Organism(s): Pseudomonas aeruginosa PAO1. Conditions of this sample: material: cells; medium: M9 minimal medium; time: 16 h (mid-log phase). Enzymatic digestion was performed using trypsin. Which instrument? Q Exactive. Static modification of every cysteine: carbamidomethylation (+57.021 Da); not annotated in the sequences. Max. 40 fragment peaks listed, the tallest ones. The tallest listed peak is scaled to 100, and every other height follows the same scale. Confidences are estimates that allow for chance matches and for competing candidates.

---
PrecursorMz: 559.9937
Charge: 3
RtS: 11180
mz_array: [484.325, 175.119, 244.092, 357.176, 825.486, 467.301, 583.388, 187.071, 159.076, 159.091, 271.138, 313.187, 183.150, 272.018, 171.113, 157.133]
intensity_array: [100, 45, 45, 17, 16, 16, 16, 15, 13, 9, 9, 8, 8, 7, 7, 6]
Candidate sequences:
1) DAGLIAQALGNAVPLVR | probable
Mass error: +1.1 ppm; Matched intensity: 91%; Bonds covered: 7 of 16; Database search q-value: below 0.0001; Protein: UDP-N-acetylmuramoylalanine--D-glutamate ligase (murD, Q9HVZ9); Protein's organism: Pseudomonas aeruginosa; Neutral mass: 1676.959 Da; Residues whose order the peaks leave open: D1-A2, I5-L9, G10-A12, P14-V16
Fragment assignments: 175.12 (y1), 484.33 (y4), 583.39 (y5), 825.49 (y8), 187.07 (b2), 244.09 (b3), 357.18 (b4), 467.30 (y4-NH3), 159.08 (a2), 171.11 (GL internal), 271.14 (AQA internal), 313.19 (IAQ internal)